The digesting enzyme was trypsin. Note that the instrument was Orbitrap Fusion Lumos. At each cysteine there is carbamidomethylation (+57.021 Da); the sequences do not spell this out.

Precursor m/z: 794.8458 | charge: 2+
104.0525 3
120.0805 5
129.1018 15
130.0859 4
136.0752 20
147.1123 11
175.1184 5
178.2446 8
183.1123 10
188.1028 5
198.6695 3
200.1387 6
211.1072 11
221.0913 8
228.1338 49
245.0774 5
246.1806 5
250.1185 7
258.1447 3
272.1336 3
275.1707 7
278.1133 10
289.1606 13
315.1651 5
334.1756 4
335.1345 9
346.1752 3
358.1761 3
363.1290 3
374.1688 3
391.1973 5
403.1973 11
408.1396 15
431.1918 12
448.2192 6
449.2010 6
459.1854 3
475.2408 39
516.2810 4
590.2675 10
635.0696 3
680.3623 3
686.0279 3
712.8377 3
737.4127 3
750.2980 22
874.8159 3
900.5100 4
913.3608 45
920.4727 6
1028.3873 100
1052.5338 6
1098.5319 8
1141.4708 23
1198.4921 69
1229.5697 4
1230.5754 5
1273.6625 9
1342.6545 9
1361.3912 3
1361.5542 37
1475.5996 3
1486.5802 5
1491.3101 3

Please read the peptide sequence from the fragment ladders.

Charge 2+ and m/z 794.8458 put the neutral mass of the precursor at 1587.677 Da.

Reading from the C-terminal end, the y series starts at water plus a proton (19.018):
y1 175.1184: +156.1006 = R
y(n) 289.1606: +114.0422 = tentatively N, or G + G
y(n) 475.2408: +186.0802 = W
y(n) 590.2675: +115.0267 = D
y(n) 750.2980: +160.0305 = C(+57.02)
y(n) 913.3608: +163.0628 = Y
y(n) 1028.3873: +115.0265 = D
y(n) 1141.4708: +113.0835 = L/I
y(n) 1198.4921: +57.0213 = G
y(n) 1361.5542: +163.0621 = Y
y(n) 1475.5996: +114.0454 = N
Remainder from the last y ion to MH+: 113.08 = L/I

b ions in order from the N-terminus, measured from a proton (1.007):
b2 228.1338: +227.1265 = possibly A + R, or L/I + N, or Q + V (order not shown)
b3 391.1973: +163.0635 = Y
b4 448.2192: +57.0219 = G

From these steps alone: LNYGLDYCDW[gap 114.0422]R. L is written for L/I.

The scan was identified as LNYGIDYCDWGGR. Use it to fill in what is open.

Gap 114.0422 -> GG (114.043)
The whole peptide comes to 1587.678 Da, against 1587.677 measured.

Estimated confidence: 99%
Peaks accounted for:
imm. Y: 136.08
y1: 175.12
a2: 200.14
b2-NH3: 211.11
internal-YG: 221.09
b2: 228.13
internal-NY-CO: 250.12
y3-NH3: 272.13
internal-NY: 278.11
y3: 289.16
internal-YGI: 334.18
internal-NYG: 335.13
b3-NH3: 374.17
b3: 391.20
b4-NH3: 431.19
b4: 448.22
internal-YGID: 449.20
y4: 475.24
y5: 590.27
y6: 750.30
y7: 913.36
y8: 1028.39
y9: 1141.47
y10: 1198.49
y11: 1361.55
y12: 1475.60